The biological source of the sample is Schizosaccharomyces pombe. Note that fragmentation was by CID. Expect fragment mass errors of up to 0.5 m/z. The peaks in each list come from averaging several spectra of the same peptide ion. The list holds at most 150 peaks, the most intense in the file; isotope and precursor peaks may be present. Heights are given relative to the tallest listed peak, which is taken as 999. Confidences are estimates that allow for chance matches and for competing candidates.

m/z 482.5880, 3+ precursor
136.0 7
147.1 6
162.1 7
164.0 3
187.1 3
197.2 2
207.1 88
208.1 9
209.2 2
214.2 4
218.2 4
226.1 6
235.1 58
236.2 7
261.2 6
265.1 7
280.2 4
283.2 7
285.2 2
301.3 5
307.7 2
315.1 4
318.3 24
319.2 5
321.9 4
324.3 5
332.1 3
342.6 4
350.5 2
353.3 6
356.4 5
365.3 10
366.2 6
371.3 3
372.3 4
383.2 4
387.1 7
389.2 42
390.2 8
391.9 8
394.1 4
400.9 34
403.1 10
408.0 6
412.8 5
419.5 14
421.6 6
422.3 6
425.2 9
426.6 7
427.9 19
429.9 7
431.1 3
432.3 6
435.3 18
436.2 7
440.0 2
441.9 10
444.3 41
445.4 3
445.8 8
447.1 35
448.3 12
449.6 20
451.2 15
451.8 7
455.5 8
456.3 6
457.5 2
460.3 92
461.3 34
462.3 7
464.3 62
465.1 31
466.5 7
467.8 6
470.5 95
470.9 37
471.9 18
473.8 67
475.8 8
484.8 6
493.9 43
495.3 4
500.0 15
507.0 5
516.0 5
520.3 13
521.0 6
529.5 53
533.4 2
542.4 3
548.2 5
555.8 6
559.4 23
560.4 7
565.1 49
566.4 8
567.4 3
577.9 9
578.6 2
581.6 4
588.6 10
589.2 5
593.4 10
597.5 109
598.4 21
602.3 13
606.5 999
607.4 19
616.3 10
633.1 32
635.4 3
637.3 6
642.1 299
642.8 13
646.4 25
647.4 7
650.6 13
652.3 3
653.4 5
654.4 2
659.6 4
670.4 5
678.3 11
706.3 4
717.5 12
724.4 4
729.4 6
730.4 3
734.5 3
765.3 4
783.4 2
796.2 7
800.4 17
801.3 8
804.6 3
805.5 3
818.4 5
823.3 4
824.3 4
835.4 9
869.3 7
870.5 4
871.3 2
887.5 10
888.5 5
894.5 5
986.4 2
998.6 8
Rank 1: YAGRPPSASVAAGNK (prob. 99%)
Explained intensity: 64%; Protein: 2-oxoglutarate dehydrogenase, mitochondrial (kgd1, O74378); Protein positions: 979-993; Order not shown by the fragments: G3-A8, G13-K15
Matched peaks:
y3	318.3
y4	389.2
y5	460.3
y6	559.4
y7	646.4
y13++	606.5
y14++	642.1
b2	235.1
b8++	400.9
b9++	444.3
b10++	493.9
b11++	529.5
b12++	565.1
y13-H2O++	597.5
y14-H2O++	633.1
a2	207.1
y4 M+1	390.2
y5 M+1	461.3
y6 M+1	560.4
y7 M+1	647.4